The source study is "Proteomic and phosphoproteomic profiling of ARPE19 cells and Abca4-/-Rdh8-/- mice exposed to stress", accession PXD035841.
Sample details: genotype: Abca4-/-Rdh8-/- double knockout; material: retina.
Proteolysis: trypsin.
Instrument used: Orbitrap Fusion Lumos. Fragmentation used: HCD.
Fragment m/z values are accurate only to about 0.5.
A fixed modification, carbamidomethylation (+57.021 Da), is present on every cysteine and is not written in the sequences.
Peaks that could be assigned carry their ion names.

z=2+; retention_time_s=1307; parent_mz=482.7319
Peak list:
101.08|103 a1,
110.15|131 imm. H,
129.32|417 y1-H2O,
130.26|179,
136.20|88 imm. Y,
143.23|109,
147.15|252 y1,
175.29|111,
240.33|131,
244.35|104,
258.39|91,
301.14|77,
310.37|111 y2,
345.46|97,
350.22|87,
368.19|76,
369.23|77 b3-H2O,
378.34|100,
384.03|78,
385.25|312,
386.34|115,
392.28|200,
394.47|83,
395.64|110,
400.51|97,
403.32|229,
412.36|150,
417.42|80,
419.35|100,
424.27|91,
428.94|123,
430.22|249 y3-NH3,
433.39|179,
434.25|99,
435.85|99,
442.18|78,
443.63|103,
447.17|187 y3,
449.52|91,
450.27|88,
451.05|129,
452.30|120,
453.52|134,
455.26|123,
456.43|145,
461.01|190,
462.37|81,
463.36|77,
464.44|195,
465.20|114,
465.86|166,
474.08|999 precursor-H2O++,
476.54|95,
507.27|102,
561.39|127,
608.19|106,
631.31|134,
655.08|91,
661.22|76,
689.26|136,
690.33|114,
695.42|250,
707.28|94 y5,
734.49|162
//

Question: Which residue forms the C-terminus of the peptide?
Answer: That is lysine (K).

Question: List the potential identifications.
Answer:
- KEEMHYK [85%]

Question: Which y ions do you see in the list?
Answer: y1, y2, y3 and y5.